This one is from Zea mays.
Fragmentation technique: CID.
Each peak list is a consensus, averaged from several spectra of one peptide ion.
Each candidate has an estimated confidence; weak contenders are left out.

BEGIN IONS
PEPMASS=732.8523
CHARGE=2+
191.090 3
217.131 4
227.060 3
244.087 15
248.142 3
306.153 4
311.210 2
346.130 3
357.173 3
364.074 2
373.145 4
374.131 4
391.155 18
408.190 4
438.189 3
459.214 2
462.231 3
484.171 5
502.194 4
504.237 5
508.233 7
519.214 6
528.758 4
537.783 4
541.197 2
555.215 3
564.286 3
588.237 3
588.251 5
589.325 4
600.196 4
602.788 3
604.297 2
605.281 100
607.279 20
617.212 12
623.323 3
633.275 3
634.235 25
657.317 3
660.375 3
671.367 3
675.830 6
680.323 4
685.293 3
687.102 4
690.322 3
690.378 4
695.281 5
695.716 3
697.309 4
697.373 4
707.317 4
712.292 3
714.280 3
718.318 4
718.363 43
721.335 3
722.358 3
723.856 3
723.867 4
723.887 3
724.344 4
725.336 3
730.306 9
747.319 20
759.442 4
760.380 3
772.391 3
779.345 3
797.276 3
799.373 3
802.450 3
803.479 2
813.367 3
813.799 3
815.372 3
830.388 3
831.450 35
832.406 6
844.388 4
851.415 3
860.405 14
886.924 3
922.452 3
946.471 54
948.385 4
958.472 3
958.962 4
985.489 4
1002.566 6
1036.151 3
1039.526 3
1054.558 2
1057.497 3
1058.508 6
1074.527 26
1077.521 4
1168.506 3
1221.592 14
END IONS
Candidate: DQFQDLLPAMMR
Probability: 99%
Theoretical neutral mass: 1463.6901 Da | Bonds covered: 8 of 11 | Residues the ladder does not order: D1-Q2, A9-M10, M11-R12
Assigned peaks: 227.06 is b2-17 | 244.09 is b2 | 306.15 is y2 | 357.17 is internal QDL | 373.15 is b3-18 | 374.13 is b3-17 | 391.16 is b3 | 502.19 is b4-17 | 504.24 is internal FQDL | 508.23 is y4 | 519.21 is b4 | 528.76 is y9-18^2 | 588.25 is y5-17 | 602.79 is y10-17^2 | 605.28 is y5 | 617.21 is b5-17 | 634.24 is b5 | 718.36 is y6 | 730.31 is b6-17 | 747.32 is b6 | 831.45 is y7 | 832.41 is a7 | 860.41 is b7 | 946.47 is y8 | 1057.50 is y9-17 | 1074.53 is y9 | 1221.59 is y10